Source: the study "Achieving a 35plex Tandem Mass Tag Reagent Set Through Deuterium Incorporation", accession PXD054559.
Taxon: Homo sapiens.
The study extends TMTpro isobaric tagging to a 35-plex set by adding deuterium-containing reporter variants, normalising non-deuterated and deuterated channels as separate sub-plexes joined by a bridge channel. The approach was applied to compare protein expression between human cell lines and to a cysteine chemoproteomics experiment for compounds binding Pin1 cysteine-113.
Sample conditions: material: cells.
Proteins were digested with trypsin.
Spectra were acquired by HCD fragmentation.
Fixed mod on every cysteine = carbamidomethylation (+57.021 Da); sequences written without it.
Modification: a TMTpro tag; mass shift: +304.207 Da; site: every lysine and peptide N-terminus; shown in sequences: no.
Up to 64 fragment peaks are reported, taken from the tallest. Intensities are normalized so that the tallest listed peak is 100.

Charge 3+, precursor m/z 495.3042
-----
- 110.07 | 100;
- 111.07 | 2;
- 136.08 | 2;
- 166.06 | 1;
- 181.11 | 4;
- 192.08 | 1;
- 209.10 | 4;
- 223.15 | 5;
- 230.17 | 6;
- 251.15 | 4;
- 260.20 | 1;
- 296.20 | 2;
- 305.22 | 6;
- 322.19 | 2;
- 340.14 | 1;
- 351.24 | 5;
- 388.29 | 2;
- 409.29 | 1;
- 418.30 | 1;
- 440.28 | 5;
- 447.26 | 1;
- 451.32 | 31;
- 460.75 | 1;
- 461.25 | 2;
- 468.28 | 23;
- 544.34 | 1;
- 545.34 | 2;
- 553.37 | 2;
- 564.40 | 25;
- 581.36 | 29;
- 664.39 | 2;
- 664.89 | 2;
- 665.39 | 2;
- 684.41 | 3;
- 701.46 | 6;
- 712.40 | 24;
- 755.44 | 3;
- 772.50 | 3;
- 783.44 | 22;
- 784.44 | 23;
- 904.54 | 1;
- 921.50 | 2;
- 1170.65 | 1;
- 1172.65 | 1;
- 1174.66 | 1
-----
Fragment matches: 451.32 = y1 | 564.40 = y2 | 701.46 = y3 | 351.24 = y3++ | 772.50 = y4 | 468.28 = b1 | 581.36 = b2 | 712.40 = b3 | 783.44 = b4 | 460.75 = b5++ | 440.28 = a1 | 553.37 = a2 | 684.41 = a3 | 755.44 = a4 | 181.11 = int AH-CO | 209.10 = int AH | 223.15 = int HL-CO | 251.15 = int HL | 322.19 = int AHL | 340.14 = int MAH | 110.07 = Imm-H | 136.08 = Imm-Y | 305.22 = whole tag
Proposed sequence: YLMAHLK - confident
Modified residues: only the fixed ones; Calculated mass: 1482.8878 Da; Precursor mass error: +2.0 ppm; Share of listed intensity explained: 84%; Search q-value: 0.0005; Protein match: N-chimaerin (CHN1, P15882); Precursor neutral mass: 1482.891 Da